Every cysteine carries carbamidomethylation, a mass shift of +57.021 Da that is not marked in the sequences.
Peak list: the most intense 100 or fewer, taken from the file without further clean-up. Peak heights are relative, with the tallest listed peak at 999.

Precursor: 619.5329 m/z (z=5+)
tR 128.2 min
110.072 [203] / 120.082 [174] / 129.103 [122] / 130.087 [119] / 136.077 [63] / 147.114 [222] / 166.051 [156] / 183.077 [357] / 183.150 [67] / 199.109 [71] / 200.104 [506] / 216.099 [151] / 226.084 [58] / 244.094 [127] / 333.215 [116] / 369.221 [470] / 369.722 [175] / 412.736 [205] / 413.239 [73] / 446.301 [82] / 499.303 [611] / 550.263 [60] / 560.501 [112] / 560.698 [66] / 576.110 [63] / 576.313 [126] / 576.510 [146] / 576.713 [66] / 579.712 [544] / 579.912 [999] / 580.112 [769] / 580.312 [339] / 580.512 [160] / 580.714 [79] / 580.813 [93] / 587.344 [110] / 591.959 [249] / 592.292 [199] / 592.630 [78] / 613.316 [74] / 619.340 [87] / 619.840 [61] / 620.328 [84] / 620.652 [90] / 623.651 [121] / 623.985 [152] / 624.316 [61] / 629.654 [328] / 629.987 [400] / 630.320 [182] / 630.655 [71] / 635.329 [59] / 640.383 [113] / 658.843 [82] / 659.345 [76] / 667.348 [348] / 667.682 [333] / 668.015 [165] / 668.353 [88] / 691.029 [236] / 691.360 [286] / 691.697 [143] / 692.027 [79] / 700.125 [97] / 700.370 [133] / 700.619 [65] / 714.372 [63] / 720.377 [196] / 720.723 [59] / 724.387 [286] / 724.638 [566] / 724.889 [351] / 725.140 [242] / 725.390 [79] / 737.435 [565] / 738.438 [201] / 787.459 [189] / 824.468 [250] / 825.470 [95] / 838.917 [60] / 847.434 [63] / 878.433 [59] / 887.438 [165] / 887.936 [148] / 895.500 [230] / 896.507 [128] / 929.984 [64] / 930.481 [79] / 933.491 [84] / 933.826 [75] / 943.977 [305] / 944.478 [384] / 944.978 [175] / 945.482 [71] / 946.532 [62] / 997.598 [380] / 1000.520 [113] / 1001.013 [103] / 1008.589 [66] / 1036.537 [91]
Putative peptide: AQPPEAGPQGLHDLGRSSSSLLASPGHISVK
ID confidence: high, 90%
Monoisotopic mass: 3092.6003 Da
Mass error: +9.0 ppm
Explained intensity: 38%
Taxon: Homo sapiens
Peaks accounted for: imm(H) = 110.072 | y1-H2O = 129.103 | y1-NH3 = 130.087 | y1 = 147.114 | b2-NH3 = 183.077 | b2 = 200.104 | y3 = 333.215 | y7++ = 369.221 | y7++ 13C = 369.722 | y8++ = 412.736 | y8++ 13C = 413.239 | y4 = 446.301 | y29^5 = 579.712 | y29^5 13C = 579.912 | y29^5 13C2 = 580.112 | y29^5 13C3 = 580.312 | y6 = 640.383 | y7 = 737.435 | y7 13C = 738.438 | y8 = 824.468 | y8 13C = 825.470 | b17-H2O++ = 847.434 | y9 = 895.500 | y9 13C = 896.507 | y10 = 1008.589

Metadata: The origin of the sample is Homo sapiens. Protease for the digest: trypsin. Dissociation method: HCD.